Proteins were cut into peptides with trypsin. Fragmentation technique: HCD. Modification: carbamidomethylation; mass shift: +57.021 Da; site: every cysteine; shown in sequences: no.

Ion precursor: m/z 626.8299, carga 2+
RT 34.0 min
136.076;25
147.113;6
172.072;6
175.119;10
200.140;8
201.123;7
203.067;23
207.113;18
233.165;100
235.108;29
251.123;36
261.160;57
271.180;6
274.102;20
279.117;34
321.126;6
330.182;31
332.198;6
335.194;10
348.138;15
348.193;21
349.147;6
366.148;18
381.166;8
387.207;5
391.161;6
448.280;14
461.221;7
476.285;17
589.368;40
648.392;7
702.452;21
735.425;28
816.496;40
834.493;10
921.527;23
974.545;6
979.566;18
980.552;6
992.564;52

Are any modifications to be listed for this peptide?
No.

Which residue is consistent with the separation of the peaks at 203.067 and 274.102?
The peaks are 71.035 apart, matching alanine (A) with residue mass 71.037.

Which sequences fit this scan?
SDAYNILSTLR 99%

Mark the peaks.
175.119 = y1; 476.285 = y4; 589.368 = y5; 702.452 = y6; 816.496 = y7; 979.566 = y8; 203.067 = b2; 274.102 = b3; 271.180 = y2-17; 136.076 = Y immonium
Probably mixed in: FLASVSTVLTSK [z=2] - 147.113 = y1; 261.160 = b2; 332.198 = b3; 335.194 = y3; 448.280 = y4; 648.392 = y6; 735.425 = y7; 834.493 = y8; 921.527 = y9; 992.564 = y10